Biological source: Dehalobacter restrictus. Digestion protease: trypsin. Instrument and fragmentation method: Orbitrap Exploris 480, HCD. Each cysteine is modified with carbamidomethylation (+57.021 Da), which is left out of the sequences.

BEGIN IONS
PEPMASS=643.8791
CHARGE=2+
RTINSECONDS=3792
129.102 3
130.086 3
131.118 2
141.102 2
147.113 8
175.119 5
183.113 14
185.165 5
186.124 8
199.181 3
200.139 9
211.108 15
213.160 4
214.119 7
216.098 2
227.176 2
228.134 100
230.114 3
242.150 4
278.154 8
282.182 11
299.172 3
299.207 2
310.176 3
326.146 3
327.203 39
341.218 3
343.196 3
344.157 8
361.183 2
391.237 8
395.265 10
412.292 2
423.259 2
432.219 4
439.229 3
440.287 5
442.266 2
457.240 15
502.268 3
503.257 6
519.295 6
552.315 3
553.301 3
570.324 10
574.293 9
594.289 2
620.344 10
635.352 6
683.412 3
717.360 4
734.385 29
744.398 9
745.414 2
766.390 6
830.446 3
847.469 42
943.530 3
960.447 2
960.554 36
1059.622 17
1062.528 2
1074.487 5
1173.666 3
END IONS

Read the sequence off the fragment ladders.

In neutral form, the 2+ precursor at m/z 643.8791 has a mass of 1285.744 Da.

y-ion ladder, read starting at the C-terminus, from H2O plus a proton (19.018):
y1 147.113: +128.095 = K
y2 278.154: +131.041 = M
y3 391.237: +113.083 = L/I
y4 519.295: +128.058 = Q
y5 620.344: +101.049 = T
y6 734.385: +114.041 = N
y7 847.469: +113.084 = L/I
y8 960.554: +113.085 = L/I
y9 1059.622: +99.068 = V
y10 1173.666: +114.044 = N
Remaining mass between the last y ion and MH+: 113.08 = L/I

b series (read from the N-terminus; start 1.007, a proton):
b2 228.134: +227.127 = perhaps A + R, or L/I + N, or Q + V (order unknown)
b3 327.203: +99.069 = V
b4 440.287: +113.084 = L/I

The matching sequence is LNVLINTQIMK, which has a calculated mass of 1285.743 Da. Telling L from I takes more than these masses.

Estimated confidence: 0.99
Annotation:
147.113,y1+
278.154,y2+
391.237,y3+
519.295,y4+
620.344,y5+
734.385,y6+
847.469,y7+
960.554,y8+
1059.622,y9+
1173.666,y10+
228.134,b2+
327.203,b3+
440.287,b4+
129.102,y1-H2O+
130.086,y1-NH3+
502.268,y4-NH3+
717.360,y6-NH3+
830.446,y7-NH3+
943.530,y8-NH3+
211.108,b2-NH3+
310.176,b3-NH3+
423.259,b4-NH3+
200.139,a2+
299.207,a3+
412.292,a4+
185.165,int. VL-CO
186.124,int. NV-CO
199.181,int. LI-CO
213.160,int. VL
214.119,int. NV
216.098,int. NT
227.176,int. LI
230.114,int. TQ
326.146,int. NTQ-H2O
341.218,int. LIN
343.196,int. TQI
344.157,int. NTQ
442.266,int. LINT
457.240,int. INTQ
Probable co-eluting peptide: LQGIGCTTENLVAAAAGER/3 at m/z 644.33, with y1+ 175.119, b2+ 242.150, b3+ 299.172, y3+ 361.183, y4+ 432.219, y5+ 503.257, y6+ 574.293, y8+ 744.398, b9+ 960.447, b10+ 1074.487